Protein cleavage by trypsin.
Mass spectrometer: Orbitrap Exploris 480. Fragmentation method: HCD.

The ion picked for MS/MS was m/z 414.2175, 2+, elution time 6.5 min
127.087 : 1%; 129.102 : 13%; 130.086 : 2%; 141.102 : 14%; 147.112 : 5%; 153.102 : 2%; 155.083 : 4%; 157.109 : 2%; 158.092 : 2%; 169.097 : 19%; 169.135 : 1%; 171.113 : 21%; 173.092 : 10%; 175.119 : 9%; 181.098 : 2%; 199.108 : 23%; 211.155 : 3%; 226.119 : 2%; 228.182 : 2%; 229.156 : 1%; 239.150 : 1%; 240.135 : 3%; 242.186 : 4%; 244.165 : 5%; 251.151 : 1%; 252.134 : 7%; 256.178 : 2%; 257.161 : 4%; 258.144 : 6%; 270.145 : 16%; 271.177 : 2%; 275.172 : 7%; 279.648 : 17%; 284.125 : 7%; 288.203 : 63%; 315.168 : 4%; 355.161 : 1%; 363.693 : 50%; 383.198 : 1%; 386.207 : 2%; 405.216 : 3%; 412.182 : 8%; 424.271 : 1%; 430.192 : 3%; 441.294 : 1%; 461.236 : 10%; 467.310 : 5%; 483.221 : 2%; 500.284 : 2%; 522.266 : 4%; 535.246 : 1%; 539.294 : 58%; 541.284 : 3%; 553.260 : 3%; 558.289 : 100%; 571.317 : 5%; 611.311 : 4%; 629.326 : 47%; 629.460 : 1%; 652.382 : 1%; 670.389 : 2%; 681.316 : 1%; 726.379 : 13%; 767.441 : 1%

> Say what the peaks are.
147.112 (y1 +K) | 275.172 (y2 +Q) | 461.236 (y4 +GE) | 558.289 (y5 +P) | 279.648 (y5++) | 629.326 (y6 +A) | 315.168 (y6++) | 726.379 (y7 +P) | 363.693 (y7++) | 199.108 (b2 +TP) | 270.145 (b3 +A) | 553.260 (b6 +PGE) | 681.316 (b7 +Q) | 129.102 (y1-H2O) | 130.086 (y1-NH3) | 257.161 (y2-H2O) | 258.144 (y2-NH3) | 386.207 (y3-H2O) | 611.311 (y6-H2O) | 181.098 (b2-H2O) | 252.134 (b3-H2O) | 171.113 (a2) | 405.216 (precursor-H2O++) | 127.087 (int. PG-CO) | 141.102 (int. PA-CO) | 155.083 (int. PG) | 169.097 (int. PA) | 226.119 (int. APG) | 284.125 (int. PGE) | 355.161 (int. APGE) | 412.182 (int. PGEQ)

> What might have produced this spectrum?
TPAPGEQK
Estimated probability: 99%

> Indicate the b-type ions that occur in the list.
b2, b3, b6 and b7.

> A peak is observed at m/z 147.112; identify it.
Assignment for m/z 147.112: y1, i.e. the last residue (K), charge 1+.

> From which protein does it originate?
Copper amine oxidase N-terminal domain-containing protein (SAMN02745218_00905, A0A1M4WRH9, Desulfofundulus australicus), residues 641 to 648; number of other genes with the same peptide: 1.